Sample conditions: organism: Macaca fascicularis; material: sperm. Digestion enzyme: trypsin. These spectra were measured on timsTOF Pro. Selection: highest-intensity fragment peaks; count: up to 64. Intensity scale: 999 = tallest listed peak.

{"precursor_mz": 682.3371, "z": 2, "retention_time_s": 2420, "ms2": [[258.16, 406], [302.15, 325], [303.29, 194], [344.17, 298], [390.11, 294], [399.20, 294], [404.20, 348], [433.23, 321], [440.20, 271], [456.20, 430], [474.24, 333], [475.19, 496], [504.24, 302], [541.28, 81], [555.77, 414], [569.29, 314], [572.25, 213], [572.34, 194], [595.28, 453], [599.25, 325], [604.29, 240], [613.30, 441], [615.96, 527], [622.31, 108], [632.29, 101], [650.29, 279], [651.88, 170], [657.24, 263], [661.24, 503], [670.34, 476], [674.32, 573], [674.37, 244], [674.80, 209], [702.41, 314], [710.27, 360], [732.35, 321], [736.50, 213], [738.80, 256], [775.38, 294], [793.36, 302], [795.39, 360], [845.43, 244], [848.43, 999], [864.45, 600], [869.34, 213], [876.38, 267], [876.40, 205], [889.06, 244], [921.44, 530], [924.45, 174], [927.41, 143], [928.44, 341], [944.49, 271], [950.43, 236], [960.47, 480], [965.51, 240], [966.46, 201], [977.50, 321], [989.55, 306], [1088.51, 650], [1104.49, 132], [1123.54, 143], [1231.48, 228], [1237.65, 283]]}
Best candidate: KFENIYIGWGH
Probability: 0.85
Next best: other, probability 0.15
Formula: C66H90N16O16; Monoisotopic mass: 1362.6721 Da; Error: -9.1 ppm; Intensity explained: 13%; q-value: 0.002; Stretches of unproven order: K1-F2, E3-N4, W9-H11
Assigned peaks:
456.20	y4
569.29	y5
732.35	y6
845.43	y7
1088.51	y9
965.51	b8
258.16	b2-H2O